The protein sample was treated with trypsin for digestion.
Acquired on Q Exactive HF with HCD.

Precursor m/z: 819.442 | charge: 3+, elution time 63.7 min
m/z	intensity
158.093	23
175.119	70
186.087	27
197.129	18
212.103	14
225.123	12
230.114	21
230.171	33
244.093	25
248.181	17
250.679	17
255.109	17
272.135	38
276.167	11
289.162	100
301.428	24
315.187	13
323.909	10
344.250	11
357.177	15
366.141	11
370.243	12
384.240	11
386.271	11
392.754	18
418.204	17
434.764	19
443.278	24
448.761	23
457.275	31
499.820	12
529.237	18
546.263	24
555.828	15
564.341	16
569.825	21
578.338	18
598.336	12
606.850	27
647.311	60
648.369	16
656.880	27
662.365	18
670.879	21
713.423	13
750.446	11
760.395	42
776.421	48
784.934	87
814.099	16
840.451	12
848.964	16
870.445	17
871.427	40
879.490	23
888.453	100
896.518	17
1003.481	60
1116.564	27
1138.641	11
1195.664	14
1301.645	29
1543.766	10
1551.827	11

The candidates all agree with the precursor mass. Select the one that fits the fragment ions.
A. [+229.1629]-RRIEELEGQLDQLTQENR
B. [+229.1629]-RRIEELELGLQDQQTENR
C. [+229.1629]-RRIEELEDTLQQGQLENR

Answer: A, [+229.1629]-RRIEELEGQLDQLTQENR.

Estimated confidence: high
Fragment annotation: 289.162: y(2); 888.453: y(7); 784.934: b(11)++; 175.119: y(1); 647.311: y(5); 1003.481: y(8); 776.421: b(11)-NH3++; 760.395: y(6); 871.427: y(7)-NH3; 272.135: y(2)-NH3; 230.171: tag ion; 457.275: b(5)++; 1301.645: y(11); 186.087: internal GQ; 1116.564: y(9); 606.850: b(8)++; 244.093: internal DQ; 546.263: y(4); 448.761: b(5)-NH3++; 158.093: y(1)-NH3; 670.879: b(9)++; 569.825: b(7)-NH3++; 230.114: internal TQ; 662.365: b(9)-NH3++; 578.338: b(7)++; 529.237: y(4)-NH3; 392.754: b(4)++; 418.204: y(3); 870.445: y(7)-H2O; 896.518: b(5)-NH3; 848.964: b(12)++; 357.177: internal QLD; 212.103: internal TQ-H2O; 1195.664: b(8)-NH3; 840.451: b(12)-NH3++; 598.336: b(8)-NH3++; 1138.641: b(7)-NH3; 384.240: b(4)-NH3++; 1551.827: b(11)-NH3; 386.271: b(1); 1543.766: y(13)